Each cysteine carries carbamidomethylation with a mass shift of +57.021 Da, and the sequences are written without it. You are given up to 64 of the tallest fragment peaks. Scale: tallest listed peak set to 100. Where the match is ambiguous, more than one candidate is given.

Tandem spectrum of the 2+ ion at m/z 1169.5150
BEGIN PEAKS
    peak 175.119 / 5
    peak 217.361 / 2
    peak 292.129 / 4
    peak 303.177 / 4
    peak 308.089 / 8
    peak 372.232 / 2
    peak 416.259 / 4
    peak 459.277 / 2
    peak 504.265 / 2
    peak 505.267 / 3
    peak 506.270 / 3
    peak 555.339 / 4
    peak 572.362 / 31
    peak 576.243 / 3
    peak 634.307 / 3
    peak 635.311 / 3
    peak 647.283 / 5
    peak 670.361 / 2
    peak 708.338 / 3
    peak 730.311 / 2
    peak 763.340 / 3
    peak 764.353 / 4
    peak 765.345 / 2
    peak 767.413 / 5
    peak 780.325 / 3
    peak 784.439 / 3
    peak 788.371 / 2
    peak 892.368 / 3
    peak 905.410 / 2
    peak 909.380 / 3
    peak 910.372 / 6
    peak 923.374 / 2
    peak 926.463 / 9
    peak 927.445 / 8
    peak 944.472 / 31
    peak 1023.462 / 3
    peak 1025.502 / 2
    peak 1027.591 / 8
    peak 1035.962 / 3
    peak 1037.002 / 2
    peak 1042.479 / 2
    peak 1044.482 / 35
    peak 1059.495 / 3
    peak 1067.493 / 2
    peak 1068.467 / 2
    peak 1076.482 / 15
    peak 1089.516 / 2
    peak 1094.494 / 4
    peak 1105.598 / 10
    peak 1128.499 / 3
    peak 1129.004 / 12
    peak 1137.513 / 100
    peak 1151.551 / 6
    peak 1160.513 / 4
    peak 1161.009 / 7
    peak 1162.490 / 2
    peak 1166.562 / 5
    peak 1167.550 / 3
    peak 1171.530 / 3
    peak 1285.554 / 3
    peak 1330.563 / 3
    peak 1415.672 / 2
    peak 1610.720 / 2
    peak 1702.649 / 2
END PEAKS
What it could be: {"ADFGGQAM(+15.99)ELNEDCPDLRQR": "99%"}
Molecular formula: C94H148N30O36S2
Precursor error: +1.7 ppm
Backbone bonds with an ion: 11 of 19
Organism: Danio rerio
Observed mass: 2337.015 Da
Assignments:
BEGIN PEAKS
    peak 175.119 / 5 (y(1))
    peak 217.361 / 2 (unknown)
    peak 292.129 / 4 (unknown)
    peak 303.177 / 4 (y(2))
    peak 308.089 / 8 (unknown)
    peak 372.232 / 2 (unknown)
    peak 416.259 / 4 (unknown)
    peak 459.277 / 2 (y(3))
    peak 504.265 / 2 (unknown)
    peak 505.267 / 3 (unknown)
    peak 506.270 / 3 (unknown)
    peak 555.339 / 4 (y(4)-NH3)
    peak 572.362 / 31 (y(4))
    peak 576.243 / 3 (b(6))
    peak 634.307 / 3 (unknown)
    peak 635.311 / 3 (unknown)
    peak 647.283 / 5 (b(7))
    peak 670.361 / 2 (y(5)-NH3)
    peak 708.338 / 3 (y(11)++)
    peak 730.311 / 2 (b(8)-CH4SO)
    peak 763.340 / 3 (unknown)
    peak 764.353 / 4 (y(12)-NH3++)
    peak 765.345 / 2 (unknown)
    peak 767.413 / 5 (y(6)-NH3)
    peak 780.325 / 3 (unknown)
    peak 784.439 / 3 (y(6))
    peak 788.371 / 2 (unknown)
    peak 892.368 / 3 (unknown)
    peak 905.410 / 2 (unknown)
    peak 909.380 / 3 (unknown)
    peak 910.372 / 6 (unknown)
    peak 923.374 / 2 (unknown)
    peak 926.463 / 9 (y(7)-H2O)
    peak 927.445 / 8 (y(7)-NH3)
    peak 944.472 / 31 (y(7))
    peak 1023.462 / 3 (unknown)
    peak 1025.502 / 2 (unknown)
    peak 1027.591 / 8 (unknown)
    peak 1035.962 / 3 (unknown)
    peak 1037.002 / 2 (unknown)
    peak 1042.479 / 2 (y(8)-NH3)
    peak 1044.482 / 35 (y(18)-CH4SO++)
    peak 1059.495 / 3 (y(8))
    peak 1067.493 / 2 (unknown)
    peak 1068.467 / 2 (unknown)
    peak 1076.482 / 15 (y(18)++)
    peak 1089.516 / 2 (unknown)
    peak 1094.494 / 4 (unknown)
    peak 1105.598 / 10 (unknown)
    peak 1128.499 / 3 (unknown)
    peak 1129.004 / 12 (unknown)
    peak 1137.513 / 100 (parent-CH4SO++)
    peak 1151.551 / 6 (unknown)
    peak 1160.513 / 4 (parent-H2O++)
    peak 1161.009 / 7 (parent-NH3++)
    peak 1162.490 / 2 (unknown)
    peak 1166.562 / 5 (unknown)
    peak 1167.550 / 3 (unknown)
    peak 1171.530 / 3 (unknown)
    peak 1285.554 / 3 (y(10)-NH3)
    peak 1330.563 / 3 (unknown)
    peak 1415.672 / 2 (y(11))
    peak 1610.720 / 2 (unknown)
    peak 1702.649 / 2 (unknown)
END PEAKS

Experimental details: The specimen is from Danio rerio. Proteomics of whole brain homogenates from zebrafish larvae carrying the gabra1 sa43718 nonsense allele compared with wildtype siblings. Pools of nine brains per genotype with two biological replicates were analysed to find proteins with abnormal expression after loss of gabra1 function. Experimental condition: material: whole brain homogenate. Digested with trypsin. Instrument = Q Exactive.